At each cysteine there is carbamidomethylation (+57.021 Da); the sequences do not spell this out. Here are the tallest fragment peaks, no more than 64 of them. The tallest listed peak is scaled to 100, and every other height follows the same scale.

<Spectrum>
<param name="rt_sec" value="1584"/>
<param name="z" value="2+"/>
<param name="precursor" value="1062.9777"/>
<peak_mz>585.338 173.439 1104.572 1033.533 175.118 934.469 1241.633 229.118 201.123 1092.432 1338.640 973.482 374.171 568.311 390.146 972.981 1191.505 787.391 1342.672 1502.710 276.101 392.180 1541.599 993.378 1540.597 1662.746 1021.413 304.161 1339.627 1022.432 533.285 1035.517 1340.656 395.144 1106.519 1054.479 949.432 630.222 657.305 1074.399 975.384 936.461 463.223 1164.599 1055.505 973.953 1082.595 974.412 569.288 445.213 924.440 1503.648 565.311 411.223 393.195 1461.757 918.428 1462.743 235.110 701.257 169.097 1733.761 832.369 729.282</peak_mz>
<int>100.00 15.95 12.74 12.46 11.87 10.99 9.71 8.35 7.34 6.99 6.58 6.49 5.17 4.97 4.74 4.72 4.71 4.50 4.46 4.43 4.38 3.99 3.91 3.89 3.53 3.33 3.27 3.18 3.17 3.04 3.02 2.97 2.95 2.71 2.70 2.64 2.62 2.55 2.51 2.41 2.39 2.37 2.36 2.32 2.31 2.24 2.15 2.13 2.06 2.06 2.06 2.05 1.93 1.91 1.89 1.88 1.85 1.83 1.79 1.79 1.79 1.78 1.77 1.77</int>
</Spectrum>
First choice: EVYACCTHAVFSDPAIER, 0.99
Modifications: only the fixed ones
Cleavages seen: 13 of 17
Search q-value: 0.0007
Protein match: Ribose-phosphate pyrophosphokinase (prs, Q8RHM2)
Taxon: Fusobacterium nucleatum
Precursor neutral mass: 2123.941 Da
Ion assignments: 175.12 y1, 304.16 y2, 585.34 y5, 787.39 y7, 934.47 y8, 1033.53 y9, 1104.57 y10, 1241.63 y11, 1342.67 y12, 1502.71 y13, 1662.75 y14, 1733.76 y15, 229.12 b2, 392.18 b3, 463.22 b4, 1092.43 b9, 1191.51 b10, 1540.60 b13, 568.31 y5-NH3, 374.17 b3-H2O, 445.21 b4-H2O, 1074.40 b9-H2O, 201.12 a2, 1054.48 prec-NH3^2, 169.10 int(PA), 235.11 int(YA), 411.22 int(PAIE), 1541.60 b13 M+1

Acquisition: The sample derives from Fusobacterium nucleatum subsp. nucleatum ATCC 23726. Sample details: strain: ATCC 23726. Proteins were proteolysed with trypsin. Setup: Orbitrap Fusion, HCD.